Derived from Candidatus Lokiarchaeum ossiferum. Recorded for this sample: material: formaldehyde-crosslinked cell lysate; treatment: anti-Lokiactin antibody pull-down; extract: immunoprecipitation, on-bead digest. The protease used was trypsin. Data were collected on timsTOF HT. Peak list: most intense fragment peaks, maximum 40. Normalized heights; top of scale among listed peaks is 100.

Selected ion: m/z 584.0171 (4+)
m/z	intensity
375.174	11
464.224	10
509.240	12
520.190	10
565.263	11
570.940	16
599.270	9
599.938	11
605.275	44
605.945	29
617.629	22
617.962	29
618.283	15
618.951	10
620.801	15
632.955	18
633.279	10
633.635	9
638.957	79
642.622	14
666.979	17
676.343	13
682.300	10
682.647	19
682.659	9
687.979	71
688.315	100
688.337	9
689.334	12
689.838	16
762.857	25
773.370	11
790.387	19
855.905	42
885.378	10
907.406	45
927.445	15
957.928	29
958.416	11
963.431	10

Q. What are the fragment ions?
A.
y5 676.34
y6 +N 790.39
y7 +H 927.45
y7++ 464.22
y10++ +EAL 620.80
y11++ +H 689.33
y12++ +M[+15.9949] 762.86
y14++ +SV 855.91
y14+++ 570.94
y15++ +C 907.41
y15+++ 605.28
y16++ +T 957.93
y16+++ 638.96
y17+++ +F 687.98
y6-NH3 773.37
y17+++ iso1 688.32
y11++ iso1 689.84

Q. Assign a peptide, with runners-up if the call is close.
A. GDVFTCSVM[+15.9949]HEALHNHYTQK [95%]

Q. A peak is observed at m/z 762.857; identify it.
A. m/z 762.857 corresponds to y12++, i.e. the last 12 residues (MHEALHNHYTQK), charge 2+.

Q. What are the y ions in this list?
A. y5, y6, y7, y10, y11, y12, y14, y15, y16 and y17.